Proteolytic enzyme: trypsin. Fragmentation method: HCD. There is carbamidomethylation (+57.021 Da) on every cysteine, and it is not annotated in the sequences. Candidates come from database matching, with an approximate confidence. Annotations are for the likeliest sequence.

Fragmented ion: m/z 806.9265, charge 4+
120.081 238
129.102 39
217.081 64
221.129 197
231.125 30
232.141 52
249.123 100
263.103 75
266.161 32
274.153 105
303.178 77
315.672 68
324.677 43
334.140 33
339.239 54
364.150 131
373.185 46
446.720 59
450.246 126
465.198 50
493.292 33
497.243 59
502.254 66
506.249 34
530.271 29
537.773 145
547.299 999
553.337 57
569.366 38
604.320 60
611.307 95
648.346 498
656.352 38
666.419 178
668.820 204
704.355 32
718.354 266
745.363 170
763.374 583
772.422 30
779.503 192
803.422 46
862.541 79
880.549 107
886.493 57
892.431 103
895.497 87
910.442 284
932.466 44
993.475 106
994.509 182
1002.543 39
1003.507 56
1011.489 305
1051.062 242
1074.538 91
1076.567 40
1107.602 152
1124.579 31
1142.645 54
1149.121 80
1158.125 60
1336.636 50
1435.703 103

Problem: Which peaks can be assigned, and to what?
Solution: 232.14: y2 +GR, 303.18: y3 +A, 450.25: y4 +F, 547.30: y5 +P, 274.15: y5^2, 648.35: y6 +T, 324.68: y6^2, 763.37: y7 +D, 910.44: y8 +F, 1011.49: y9 +T, 506.25: y9^2, 1124.58: y10 +I, 895.50: y16^2, 1002.54: y18^2 +DV, 266.16: b2 +KH, 493.29: b4 +NL, 656.35: b5 +Y, 803.42: b6 +F, 932.47: b7 +E, 1003.51: b8 +A, 502.25: b8^2, 1074.54: b9 +A, 537.77: b9^2, 611.31: b10^2 +F, 1336.64: b11 +D, 668.82: b11^2, 1435.70: b12 +V, 718.35: b12^2, 994.51: b17^2, 1051.06: b18^2 +L, 1107.60: b19^2 +I, 1158.13: b20^2 +T, 772.42: b20^3, 530.27: y5-17, 315.67: y6-18^2, 745.36: y7-18, 373.19: y7-18^2, 892.43: y8-18, 446.72: y8-18^2, 993.48: y9-18, 497.24: y9-18^2, 886.49: y16-18^2, 1149.12: b20-18^2, 217.08: DT internal, 221.13: TF-28 internal, 249.12: TF internal, 263.10: FD internal, 334.14: AFD internal, 339.24: PLK internal, 364.15: TFD internal, 465.20: TFDT internal, 553.34: PLKVD internal, 666.42: PLKVDL internal, 120.08: imm(F)

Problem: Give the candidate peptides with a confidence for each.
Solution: {"KHNLYFEAAFDVPLKVDLITFDTPFAGR": "99%"}

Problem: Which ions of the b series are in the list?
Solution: b2, b4, b5, b6, b7, b8, b9, b10, b11, b12, b17, b18, b19 and b20.

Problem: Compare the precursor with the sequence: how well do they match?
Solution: Using the theoretical m/z of 806.9249, one obtains an error of +1.9 ppm.

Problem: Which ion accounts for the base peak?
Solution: The peak at m/z 547.299 comes from y5, that is, the last 5 residues (PFAGR), charge 1+.